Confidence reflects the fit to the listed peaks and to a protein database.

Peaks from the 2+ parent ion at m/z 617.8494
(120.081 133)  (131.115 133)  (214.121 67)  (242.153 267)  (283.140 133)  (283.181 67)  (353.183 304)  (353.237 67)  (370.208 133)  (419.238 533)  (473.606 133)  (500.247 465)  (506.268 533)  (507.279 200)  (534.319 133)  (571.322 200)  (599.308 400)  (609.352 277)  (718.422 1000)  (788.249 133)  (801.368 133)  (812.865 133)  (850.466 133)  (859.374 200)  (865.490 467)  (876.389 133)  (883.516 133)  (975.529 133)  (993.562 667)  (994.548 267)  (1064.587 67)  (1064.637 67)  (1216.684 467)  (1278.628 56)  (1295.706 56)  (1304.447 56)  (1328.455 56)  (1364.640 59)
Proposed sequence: QLQFVLSPFR, probability 99%
Theoretical neutral mass: 1233.6870 Da
Explained intensity: 59%
Bond coverage: 5 of 9
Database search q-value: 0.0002
Neutral mass: 1233.684 Da
Peak identities:
419.238  y3
506.268  y4
718.422  y6
865.490  y7
993.562  y8
242.153  b2
370.208  b3
975.529  y8-18
353.183  b3-17
500.247  b4-17
599.308  b5-17
120.081  imm F

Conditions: Cells lysed, protein cleaned on 1D SDS-PAGE gel, trypsin digestion; nanoLC C18, 45 min gradient, TripleTOF 6600plus in SWATH mode, spectral library from gel slices. Sample conditions: organism: Schwanniomyces etchellsii; strain: CECT 11406; material: yeast cells. Protease for the digest: trypsin. Analysis was carried out on TripleTOF 6600+.